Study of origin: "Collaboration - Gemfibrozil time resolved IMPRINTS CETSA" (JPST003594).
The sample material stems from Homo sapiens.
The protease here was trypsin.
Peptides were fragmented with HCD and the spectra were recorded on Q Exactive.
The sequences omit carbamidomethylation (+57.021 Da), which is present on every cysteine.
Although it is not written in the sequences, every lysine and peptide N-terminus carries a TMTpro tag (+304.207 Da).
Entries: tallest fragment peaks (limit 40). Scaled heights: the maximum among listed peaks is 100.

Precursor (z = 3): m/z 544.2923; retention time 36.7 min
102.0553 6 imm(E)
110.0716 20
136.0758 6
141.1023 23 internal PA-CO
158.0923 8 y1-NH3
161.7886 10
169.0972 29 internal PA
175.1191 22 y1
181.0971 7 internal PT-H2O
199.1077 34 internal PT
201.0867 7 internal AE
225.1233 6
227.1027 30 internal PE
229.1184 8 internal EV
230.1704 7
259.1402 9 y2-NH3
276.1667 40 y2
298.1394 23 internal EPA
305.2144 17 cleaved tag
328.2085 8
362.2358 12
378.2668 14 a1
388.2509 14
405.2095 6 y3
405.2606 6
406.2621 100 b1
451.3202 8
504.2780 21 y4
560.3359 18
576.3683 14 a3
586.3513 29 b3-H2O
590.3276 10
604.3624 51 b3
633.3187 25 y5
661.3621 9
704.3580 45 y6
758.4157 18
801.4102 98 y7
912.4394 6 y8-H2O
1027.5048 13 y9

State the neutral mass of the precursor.
1629.855 Da, the result of (m/z minus 1.00728) times 3.

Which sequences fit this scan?
TPTPEPAEVETR
ID confidence: 99%

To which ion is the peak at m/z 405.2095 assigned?
The annotation at m/z 405.2095 is y3, which stands for the last 3 residues (ETR), charge 1+.

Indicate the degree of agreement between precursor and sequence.
Error +1.0 ppm vs. calculated m/z 544.2918.

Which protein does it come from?
Nuclear receptor-binding protein (NRBP1, Q9UHY1), residues 431 to 442.